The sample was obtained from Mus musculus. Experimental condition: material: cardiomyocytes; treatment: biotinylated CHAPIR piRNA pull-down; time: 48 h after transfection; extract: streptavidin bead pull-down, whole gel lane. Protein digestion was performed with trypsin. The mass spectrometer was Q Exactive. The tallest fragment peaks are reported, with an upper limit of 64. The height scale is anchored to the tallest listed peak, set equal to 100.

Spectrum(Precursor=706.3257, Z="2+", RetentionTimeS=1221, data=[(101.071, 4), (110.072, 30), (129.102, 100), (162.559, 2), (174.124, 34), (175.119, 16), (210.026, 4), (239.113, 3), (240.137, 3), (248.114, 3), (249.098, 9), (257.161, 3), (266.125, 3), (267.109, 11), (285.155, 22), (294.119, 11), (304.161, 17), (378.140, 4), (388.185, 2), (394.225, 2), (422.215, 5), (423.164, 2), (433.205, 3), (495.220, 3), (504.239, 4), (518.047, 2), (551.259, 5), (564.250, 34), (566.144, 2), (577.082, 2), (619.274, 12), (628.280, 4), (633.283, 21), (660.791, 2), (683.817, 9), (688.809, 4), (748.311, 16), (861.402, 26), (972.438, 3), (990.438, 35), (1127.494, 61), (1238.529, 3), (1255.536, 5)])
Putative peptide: (+57.02)-VQHELDEAEER
Confidence in the match: strong, 90%
Competing matches: none found
Formula: C57H90N18O24; Mass error: -0.5 ppm; Bond coverage: 10 of 10; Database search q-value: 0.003; Precursor neutral mass: 1410.637 Da; Order not fixed by the main ion series: none
Ion assignments: 101.07 Imm-Q; 110.07 Imm-H; 129.10 a1; 175.12 y1; 239.11 int(HE-CO); 249.10 int(HE-H2O); 257.16 a2; 266.13 int(QH); 267.11 int(HE); 285.16 b2; 304.16 y2; 394.23 a3; 422.22 b3; 433.21 y3; 495.22 int(HELD); 504.24 y4; 551.26 b4; 564.25 y9^2; 619.27 b10^2; 628.28 y10^2; 633.28 y5; 748.31 y6; 861.40 y7; 990.44 y8; 1127.49 y9; 1238.53 y10-NH3